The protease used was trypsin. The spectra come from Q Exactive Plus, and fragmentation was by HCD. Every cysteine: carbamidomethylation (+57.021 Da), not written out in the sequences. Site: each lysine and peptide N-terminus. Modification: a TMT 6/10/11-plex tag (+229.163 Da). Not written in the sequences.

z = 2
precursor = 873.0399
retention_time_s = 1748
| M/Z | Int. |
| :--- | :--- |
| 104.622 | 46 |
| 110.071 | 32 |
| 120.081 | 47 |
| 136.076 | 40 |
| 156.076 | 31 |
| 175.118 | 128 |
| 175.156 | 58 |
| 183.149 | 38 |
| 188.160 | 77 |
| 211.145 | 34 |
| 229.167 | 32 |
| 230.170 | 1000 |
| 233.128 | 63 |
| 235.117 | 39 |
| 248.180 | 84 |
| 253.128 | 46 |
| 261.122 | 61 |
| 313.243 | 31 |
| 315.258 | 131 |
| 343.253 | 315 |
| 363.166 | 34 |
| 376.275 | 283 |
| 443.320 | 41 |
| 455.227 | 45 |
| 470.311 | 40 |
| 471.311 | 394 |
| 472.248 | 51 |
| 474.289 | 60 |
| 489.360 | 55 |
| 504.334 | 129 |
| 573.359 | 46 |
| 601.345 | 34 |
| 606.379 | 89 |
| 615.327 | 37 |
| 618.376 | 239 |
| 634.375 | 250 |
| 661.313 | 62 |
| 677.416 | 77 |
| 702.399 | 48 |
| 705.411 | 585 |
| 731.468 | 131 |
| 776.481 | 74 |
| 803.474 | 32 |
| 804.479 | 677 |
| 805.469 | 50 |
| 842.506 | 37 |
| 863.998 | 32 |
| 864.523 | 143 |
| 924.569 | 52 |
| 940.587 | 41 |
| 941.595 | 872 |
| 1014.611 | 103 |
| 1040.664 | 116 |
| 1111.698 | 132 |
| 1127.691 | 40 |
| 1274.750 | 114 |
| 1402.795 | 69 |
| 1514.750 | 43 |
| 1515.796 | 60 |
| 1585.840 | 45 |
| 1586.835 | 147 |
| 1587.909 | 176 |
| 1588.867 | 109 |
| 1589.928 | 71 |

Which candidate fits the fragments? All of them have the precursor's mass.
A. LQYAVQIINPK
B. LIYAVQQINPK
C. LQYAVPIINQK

Option: C; peptide: LQYAVPIINQK. Matched b and y ion counts: 10 for A, 2 for B and 13 for C.

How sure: secure, 99%
Annotated peaks:
* 376.28 = y1
* 504.33 = y2
* 618.38 = y3
* 941.60 = y6
* 1040.66 = y7
* 1111.70 = y8
* 343.25 = b1
* 471.31 = b2
* 634.38 = b3
* 705.41 = b4
* 804.48 = b5
* 1014.61 = b7
* 1127.69 = b8
* 601.35 = y3-NH3
* 924.57 = y6-NH3
* 315.26 = a1
* 443.32 = a2
* 606.38 = a3
* 677.42 = a4
* 776.48 = a5
* 864.52 = p-NH3²⁺
* 183.15 = int(PI-CO)
* 211.15 = int(PI)
* 363.17 = int(QYA)
* 136.08 = imm. Y
* 230.17 = intact tag